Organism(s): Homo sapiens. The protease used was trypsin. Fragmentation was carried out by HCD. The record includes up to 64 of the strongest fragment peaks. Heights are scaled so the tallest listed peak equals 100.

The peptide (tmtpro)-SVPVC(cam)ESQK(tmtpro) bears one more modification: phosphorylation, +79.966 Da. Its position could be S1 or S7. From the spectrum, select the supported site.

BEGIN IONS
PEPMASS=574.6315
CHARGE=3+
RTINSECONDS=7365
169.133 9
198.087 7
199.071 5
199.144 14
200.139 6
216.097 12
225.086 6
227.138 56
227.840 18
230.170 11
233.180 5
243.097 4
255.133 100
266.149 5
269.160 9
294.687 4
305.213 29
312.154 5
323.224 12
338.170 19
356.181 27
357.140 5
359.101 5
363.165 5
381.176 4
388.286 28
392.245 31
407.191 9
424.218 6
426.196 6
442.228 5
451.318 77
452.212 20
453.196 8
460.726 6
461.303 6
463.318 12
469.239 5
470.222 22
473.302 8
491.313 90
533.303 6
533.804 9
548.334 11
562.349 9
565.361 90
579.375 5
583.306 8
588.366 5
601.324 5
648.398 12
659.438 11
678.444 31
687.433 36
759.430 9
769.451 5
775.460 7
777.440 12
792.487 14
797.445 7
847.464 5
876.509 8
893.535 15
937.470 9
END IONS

b1 at 392.245, b2 at 491.313 and b4 at 687.433 will fit S7 but will not fit S1. (tmtpro)-SVPVC(cam)ES(ph)QK(tmtpro), modified at S7.

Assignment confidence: confident
Marked peaks:
| m/z | ion |
|---|---|
| 305.213 | intact tag |
| 392.245 | b1 |
| 451.318 | y1 |
| 463.318 | a2 |
| 469.239 | y5-H3PO4^2 |
| 473.302 | b2-H2O |
| 491.313 | b2 |
| 562.349 | y2-NH3 |
| 579.375 | y2 |
| 588.366 | b3 |
| 648.398 | y3-H3PO4 |
| 659.438 | a4 |
| 687.433 | b4 |
| 777.440 | y4-H3PO4 |
| 847.464 | b5 |
| 937.470 | y5-H3PO4 |